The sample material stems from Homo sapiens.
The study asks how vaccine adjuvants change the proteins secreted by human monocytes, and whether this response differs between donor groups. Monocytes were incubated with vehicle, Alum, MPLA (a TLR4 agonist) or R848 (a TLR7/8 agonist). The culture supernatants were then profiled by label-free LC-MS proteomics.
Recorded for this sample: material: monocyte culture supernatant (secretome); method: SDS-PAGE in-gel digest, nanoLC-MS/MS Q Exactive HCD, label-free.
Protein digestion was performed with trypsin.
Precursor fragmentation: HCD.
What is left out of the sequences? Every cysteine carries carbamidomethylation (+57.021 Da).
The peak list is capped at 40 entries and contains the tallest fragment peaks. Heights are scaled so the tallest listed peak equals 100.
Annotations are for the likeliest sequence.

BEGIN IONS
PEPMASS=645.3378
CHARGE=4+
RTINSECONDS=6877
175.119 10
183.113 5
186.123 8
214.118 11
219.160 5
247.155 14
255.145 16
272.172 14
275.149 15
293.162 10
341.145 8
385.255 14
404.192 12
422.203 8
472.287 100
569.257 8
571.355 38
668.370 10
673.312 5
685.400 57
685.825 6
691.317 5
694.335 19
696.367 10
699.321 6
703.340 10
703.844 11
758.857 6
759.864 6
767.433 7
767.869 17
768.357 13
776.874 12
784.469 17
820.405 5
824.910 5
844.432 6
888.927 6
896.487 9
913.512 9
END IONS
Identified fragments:
y1 +R 175.119
y2 +P 272.172
y3 +L 385.255
y4 +S 472.287
y5 +V 571.355
y6 +N 685.400
y7 +V 784.469
y8 +E 913.512
b2 +(ac)-LH 293.162
b3 +E 422.203
b11^2 703.340
b12^2 +F 776.874
y2-NH3 255.145
y6-NH3 668.370
y7-NH3 767.433
y8-NH3 896.487
b2-H2O 275.149
b3-H2O 404.192
b5-H2O 691.317
b6-NH3 820.405
b11-H2O^2 694.335
b12-H2O^2 767.869
b12-NH3^2 768.357
b13-NH3^2 824.910
b14-H2O^2 888.927
int VN-CO 186.123
int VN 214.118
int PEN 341.145
int PENLD 569.257
b11^2 isotope 703.844
Candidates: {"(ac)-LHEWTKPENLDFIEVNVSLPR": "99%"}
Mass error: -0.2 ppm
Intensity explained: 87%
Source protein: Leukocyte elastase inhibitor (SERPINB1, P30740)
Residues: 255-275
Species: Homo sapiens
Neutral mass: 2577.322 Da